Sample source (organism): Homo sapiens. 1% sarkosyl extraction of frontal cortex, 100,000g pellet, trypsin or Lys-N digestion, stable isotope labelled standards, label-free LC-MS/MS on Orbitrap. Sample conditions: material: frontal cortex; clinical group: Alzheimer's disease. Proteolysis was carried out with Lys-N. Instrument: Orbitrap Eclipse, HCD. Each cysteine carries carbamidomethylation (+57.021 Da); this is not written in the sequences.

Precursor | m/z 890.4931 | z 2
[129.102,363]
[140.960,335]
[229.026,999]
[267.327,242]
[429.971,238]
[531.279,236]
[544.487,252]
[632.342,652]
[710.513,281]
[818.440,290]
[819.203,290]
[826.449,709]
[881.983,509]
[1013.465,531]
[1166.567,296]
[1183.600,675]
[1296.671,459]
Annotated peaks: 632.342 y(5)+ | 1013.465 y(8)+ | 1183.600 y(10)+ | 1296.671 y(11)+ | 826.449 y(14)++ | 129.102 y(1)-H2O+ | 1166.567 y(10)-NH3+ | 881.983 precursor-NH3++
Best hit: KNIKLGIHEDSQNRK, strong, 90%
Modified residues: none; Molecular formula: C75H130N26O24; Monoisotopic mass: 1778.9751 Da; Error: -2.0 ppm; Backbone bonds with an ion: 5 of 14; Source protein: Heat shock protein HSP 90-alpha (HSP90AA1, P07900); Stretches of unproven order: N2-K4, G6-I7, H8-D10, S11-K15